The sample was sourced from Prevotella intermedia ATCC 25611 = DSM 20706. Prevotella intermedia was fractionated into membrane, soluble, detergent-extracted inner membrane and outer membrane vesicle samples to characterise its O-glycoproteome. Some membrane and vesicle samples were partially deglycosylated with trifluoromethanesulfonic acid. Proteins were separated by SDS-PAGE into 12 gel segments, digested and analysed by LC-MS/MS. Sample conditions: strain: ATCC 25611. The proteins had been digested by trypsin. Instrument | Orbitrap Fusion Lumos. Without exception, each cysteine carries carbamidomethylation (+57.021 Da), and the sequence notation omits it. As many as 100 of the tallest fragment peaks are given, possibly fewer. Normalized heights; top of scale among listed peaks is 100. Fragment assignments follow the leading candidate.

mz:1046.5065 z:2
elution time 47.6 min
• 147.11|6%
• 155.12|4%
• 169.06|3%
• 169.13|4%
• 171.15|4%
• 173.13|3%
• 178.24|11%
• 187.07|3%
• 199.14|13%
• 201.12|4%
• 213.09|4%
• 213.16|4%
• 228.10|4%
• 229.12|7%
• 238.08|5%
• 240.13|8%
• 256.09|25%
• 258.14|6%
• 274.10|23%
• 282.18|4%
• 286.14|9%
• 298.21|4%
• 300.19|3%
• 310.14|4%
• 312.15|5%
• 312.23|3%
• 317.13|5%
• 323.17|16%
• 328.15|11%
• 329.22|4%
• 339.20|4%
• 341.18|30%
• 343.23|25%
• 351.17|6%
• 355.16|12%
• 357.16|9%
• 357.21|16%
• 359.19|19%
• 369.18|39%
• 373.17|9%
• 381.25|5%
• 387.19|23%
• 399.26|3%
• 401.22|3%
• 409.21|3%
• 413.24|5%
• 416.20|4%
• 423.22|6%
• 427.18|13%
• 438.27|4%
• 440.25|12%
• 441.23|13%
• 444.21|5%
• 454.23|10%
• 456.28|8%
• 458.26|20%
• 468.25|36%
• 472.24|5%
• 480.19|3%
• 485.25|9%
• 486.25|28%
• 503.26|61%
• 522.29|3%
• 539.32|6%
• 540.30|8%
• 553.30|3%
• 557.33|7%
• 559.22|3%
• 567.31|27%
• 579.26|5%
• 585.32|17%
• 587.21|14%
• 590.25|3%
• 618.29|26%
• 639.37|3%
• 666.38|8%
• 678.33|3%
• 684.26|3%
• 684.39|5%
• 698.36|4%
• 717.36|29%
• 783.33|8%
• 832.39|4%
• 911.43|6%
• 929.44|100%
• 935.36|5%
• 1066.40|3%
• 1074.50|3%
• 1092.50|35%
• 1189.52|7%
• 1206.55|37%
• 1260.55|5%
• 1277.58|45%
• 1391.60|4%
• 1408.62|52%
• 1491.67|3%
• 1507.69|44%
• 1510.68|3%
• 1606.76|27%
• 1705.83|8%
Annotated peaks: y1 +K at 147.11, y3 +PV at 343.23, y4 +C at 503.26, y5 +D at 618.29, y6 +V at 717.36, y7 +D at 832.39, y8 +P at 929.44, y9 +Y at 1092.50, y10 +N at 1206.55, y11 +A at 1277.58, y12 +M at 1408.62, y13 +V at 1507.69, y14 +V at 1606.76, y15 +V at 1705.83, b2 +EG at 187.07, b3 +S at 274.10, b4 +I at 387.19, b5 +V at 486.25, b6 +V at 585.32, b7 +V at 684.39, y4-H2O at 485.25, y8-H2O at 911.43, y9-H2O at 1074.50, y10-NH3 at 1189.52, y11-NH3 at 1260.55, y12-NH3 at 1391.60, b2-H2O at 169.06, b3-H2O at 256.09, b4-H2O at 369.18, b5-H2O at 468.25, b6-H2O at 567.31, b7-H2O at 666.38, a4 at 359.19, a5 at 458.26, a6 at 557.33, VV-CO internal at 171.15, SI-CO internal at 173.13, VV internal at 199.14, SI internal at 201.12, PD internal at 213.09, IV internal at 213.16, GSI-H2O internal at 240.13, GSI internal at 258.14, SIV-H2O internal at 282.18, VVV internal at 298.21, SIV internal at 300.19, PDV internal at 312.15, IVV internal at 312.23, MAN internal at 317.13, CPV internal at 357.16, GSIV internal at 357.21, SIVV internal at 399.26, VVMA internal at 401.22, VMAN internal at 416.20, PDVD internal at 427.18, MANY internal at 480.19, PDVDC internal at 587.21, PDVDCP internal at 684.26
Best candidate: EGSIVVVMANYPDVDCPVK, 99%
Formula: C91H146N22O30S2
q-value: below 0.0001
Precursor neutral mass: 2090.998 Da
Order taken from the database: E1-G2, P17-V18